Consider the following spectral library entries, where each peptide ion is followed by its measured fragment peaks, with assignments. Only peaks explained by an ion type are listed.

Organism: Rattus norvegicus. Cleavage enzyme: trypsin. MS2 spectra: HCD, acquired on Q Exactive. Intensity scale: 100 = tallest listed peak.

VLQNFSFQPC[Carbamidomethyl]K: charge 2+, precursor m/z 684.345
147.113 13 y1
185.165 50 a2
207.113 6 internal-FS-CO
213.160 19 b2
230.096 7 internal-PC[Carbamidomethyl]-CO
235.108 4 internal-FS
242.150 12 internal-LQ
243.108 13 internal-QN
258.090 22 internal-PC[Carbamidomethyl]
262.119 5 internal-NF
307.144 17 y2
341.219 7 b3
356.192 4 internal-LQN
386.186 6 y3-H2O
404.196 100 y3
514.240 7 y8++
515.231 16 y4-NH3
532.254 5 y4
766.355 17 y6
913.429 8 y7
1010.438 4 y8-NH3
1027.461 10 y8
1138.497 5 y9-NH3
1155.526 3 y9
Confidence: high

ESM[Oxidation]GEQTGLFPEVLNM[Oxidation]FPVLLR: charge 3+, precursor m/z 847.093
169.134 7 internal-PV-CO
175.119 26 y1
197.128 8 internal-PV
199.108 23 internal-PE-CO
227.103 75 internal-PE
228.135 5 internal-LN
245.130 6 internal-FP
262.085 14 internal-NM[Oxidation]
288.203 18 y2
326.171 46 internal-PEV
346.107 14 b3-H2O
374.170 12 internal-FPE
401.287 19 y3
403.127 13 b4-H2O
439.258 8 internal-PEVL
500.357 7 y4
532.168 13 b5-H2O
553.301 6 internal-PEVLN
597.408 100 y5
660.229 6 b6-H2O
678.241 6 b6
700.336 10 internal-PEVLNM[Oxidation]
722.404 15 y12++
744.478 65 y6
761.277 13 b7-H2O
818.298 13 b8-H2O
827.517 14 y7-CH4SO
836.307 12 b8
885.396 5 b9-CH4SO
891.510 28 y7
931.383 23 b9-H2O
941.560 35 y8-CH4SO
949.396 27 b9
988.523 6 y8-NH3
1005.555 70 y8
1032.461 6 b10-CH4SO
1054.643 26 y9-CH4SO
1078.453 18 b10-H2O
1096.459 30 b10
1101.607 7 y9-NH3
1118.639 45 y9
1153.709 9 y10-CH4SO
1217.705 16 y10
1282.753 8 y11-CH4SO
1322.567 8 b12
1346.755 8 y11
1379.805 21 y12-CH4SO
1426.775 5 y12-NH3
1443.802 28 y12
Confidence: high

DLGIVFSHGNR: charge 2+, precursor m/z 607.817
143.117 17 internal-LG-CO
158.092 5 y1-NH3
171.112 11 internal-LG
175.119 25 y1
185.165 6 internal-IV-CO
201.123 77 a2
213.160 4 internal-IV
229.118 51 b2
270.181 6 internal-GIV
284.197 3 internal-LGI
286.140 100 b3
346.183 14 y3
359.173 4 y6++
371.229 19 a4
399.223 19 b4
483.242 17 y4
493.763 4 y9++
570.273 40 y5
717.341 85 y6
799.379 7 y7-NH3
816.410 95 y7
929.492 10 y8
986.513 42 y9
Confidence: high

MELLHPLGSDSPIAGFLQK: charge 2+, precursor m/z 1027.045
147.113 20 y1
242.150 16 internal-IAG
258.145 17 y2-NH3
261.090 23 b2
275.171 15 y2
374.174 44 b3
388.255 13 y3
487.257 14 b4
592.347 14 y5
596.323 38 a5
624.317 55 b5
663.382 21 y6
960.554 19 y9
961.513 15 y18++
1075.566 16 y10
1180.562 12 b11
1429.767 100 y14
Confidence: high